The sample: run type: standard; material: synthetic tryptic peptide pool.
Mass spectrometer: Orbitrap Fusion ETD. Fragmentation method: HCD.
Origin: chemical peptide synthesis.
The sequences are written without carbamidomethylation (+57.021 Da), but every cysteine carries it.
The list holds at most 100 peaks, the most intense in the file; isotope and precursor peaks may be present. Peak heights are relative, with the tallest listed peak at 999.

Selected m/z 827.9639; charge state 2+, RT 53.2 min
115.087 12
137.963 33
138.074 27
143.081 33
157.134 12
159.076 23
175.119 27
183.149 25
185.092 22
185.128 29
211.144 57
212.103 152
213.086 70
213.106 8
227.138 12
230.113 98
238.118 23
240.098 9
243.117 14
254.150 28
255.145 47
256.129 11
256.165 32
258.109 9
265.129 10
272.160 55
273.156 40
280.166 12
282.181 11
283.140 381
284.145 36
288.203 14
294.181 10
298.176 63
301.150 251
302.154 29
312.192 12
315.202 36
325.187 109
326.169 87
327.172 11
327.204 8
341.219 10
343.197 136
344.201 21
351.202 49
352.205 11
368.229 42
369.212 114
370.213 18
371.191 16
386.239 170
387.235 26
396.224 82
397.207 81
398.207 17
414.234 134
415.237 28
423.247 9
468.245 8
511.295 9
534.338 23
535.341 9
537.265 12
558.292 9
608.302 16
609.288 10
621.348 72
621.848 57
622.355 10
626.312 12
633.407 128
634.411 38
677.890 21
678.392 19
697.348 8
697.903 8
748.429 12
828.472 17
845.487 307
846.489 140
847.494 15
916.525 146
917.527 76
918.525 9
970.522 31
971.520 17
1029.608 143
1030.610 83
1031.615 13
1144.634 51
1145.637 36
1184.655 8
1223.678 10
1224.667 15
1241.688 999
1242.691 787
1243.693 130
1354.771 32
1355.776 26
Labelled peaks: a2 (115.087), b2 (143.081), internal AL-28 (157.134), internal AS (159.076), y1 (175.119), internal LP-28 (183.149), internal PD-28 (185.092), internal AL (185.128), internal LP (211.144), b3-18 (212.103), internal PD (213.086), b3-18+i (213.106), b3 (230.113), internal SAL-18 (254.150), internal SAL (272.160), a4 (273.156), internal ALP (282.181), b4-18 (283.140), b4-18+i (284.145), y2 (288.203), b4 (301.150), b4+i (302.154), internal LPD (326.169), internal LPD+i (327.172), internal ASAL (343.197), internal ASAL+i (344.201), internal SALP (369.212), internal SALP+i (370.213), a5 (386.239), b5-18 (396.224), internal ALPD (397.207), internal ALPD+i (398.207), b5 (414.234), b5+i (415.237), y4 (534.338), y4+i (535.341), internal PDVFV (558.292), b7-18 (608.302), internal PDLAPD (609.288), y11^2 (621.348), y11^2+i (621.848), y11^2+2i (622.355), b7 (626.312), y5 (633.407), y5+i (634.411), y12^2 (677.890), y12^2+i (678.392), y6 (748.429), y7 (845.487), y7+i (846.489), y7+2i (847.494), y8 (916.525), y8+i (917.527), y8+2i (918.525), y9 (1029.608), y9+i (1030.610), y9+2i (1031.615), y10 (1144.634), y10+i (1145.637), y11-18 (1223.678), y11-17 (1224.667), y11 (1241.688), y11+i (1242.691), y11+2i (1243.693), y12 (1354.771), y12+i (1355.776)
Ranked matches:
- AASALPDLAPDVFVLR [firm, 99%]
Modified residues: none
Formula: C76H123N19O22
Calculated monoisotopic mass: 1653.9090 Da
Intensity explained: 88%
Measured neutral mass: 1653.913 Da